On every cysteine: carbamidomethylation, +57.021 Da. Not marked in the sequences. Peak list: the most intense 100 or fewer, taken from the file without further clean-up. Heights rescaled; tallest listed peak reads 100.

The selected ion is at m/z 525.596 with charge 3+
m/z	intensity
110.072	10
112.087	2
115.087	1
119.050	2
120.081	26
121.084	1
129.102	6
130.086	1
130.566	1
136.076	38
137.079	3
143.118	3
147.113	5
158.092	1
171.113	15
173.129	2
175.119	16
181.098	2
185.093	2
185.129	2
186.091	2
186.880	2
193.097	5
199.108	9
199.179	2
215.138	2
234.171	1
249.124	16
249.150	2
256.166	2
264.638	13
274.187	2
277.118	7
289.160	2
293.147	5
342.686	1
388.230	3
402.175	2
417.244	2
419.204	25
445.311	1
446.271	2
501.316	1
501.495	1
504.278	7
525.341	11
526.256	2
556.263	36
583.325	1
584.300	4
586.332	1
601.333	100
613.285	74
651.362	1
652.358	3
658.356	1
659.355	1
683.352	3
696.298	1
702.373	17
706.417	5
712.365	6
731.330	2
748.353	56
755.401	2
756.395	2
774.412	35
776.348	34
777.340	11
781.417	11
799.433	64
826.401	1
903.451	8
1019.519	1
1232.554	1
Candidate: RFDHGYPTPSLER
Probability: 99%
Formula: C70H103N21O21; Calculated mass: 1573.7637 Da; Bonds covered: 9 of 12; Source protein: Amine oxidase domain-containing protein (BJF96_g5050, A0A2J8ECS8); Location: 412-424; Species: Verticillium dahliae; Order not shown by the fragments: R1-D3, L11-E12
Explained peaks: 110.072: immonium H, 112.087: immonium R-NH3, 120.081: immonium F, 121.084: immonium F isotope, 136.076: immonium Y, 137.079: immonium Y isotope, 158.092: y1-NH3, 171.113: int. PT-CO, 175.119: y1, 181.098: int. PT-H2O, 185.093: int. PS, 199.108: int. PT, 342.686: y6-H2O²⁺, 402.175: b3-NH3, 417.244: y3, 419.204: b3, 504.278: y4, 556.263: b4, 583.325: y5-H2O, 584.300: y5-NH3, 601.333: y5, 613.285: b5, 702.373: y6, 748.353: a6, 776.348: b6, 781.417: y7-H2O, 799.433: y7, 1019.519: y9

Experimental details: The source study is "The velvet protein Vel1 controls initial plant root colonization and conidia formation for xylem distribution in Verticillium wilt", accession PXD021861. Sample from Verticillium dahliae JR2. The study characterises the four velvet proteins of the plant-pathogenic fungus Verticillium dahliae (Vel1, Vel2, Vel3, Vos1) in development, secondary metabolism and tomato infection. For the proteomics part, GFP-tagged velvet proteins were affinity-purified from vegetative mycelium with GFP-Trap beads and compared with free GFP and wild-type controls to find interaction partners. Sample details: strain: JR2; material: mycelium; medium: potato dextrose medium; time: 72 h growth; extract: GFP-Trap affinity pull-down. enzyme=trypsin. The instrument used was Q Exactive HF. Charge deconvolution was applied to those fragments whose charge was readable.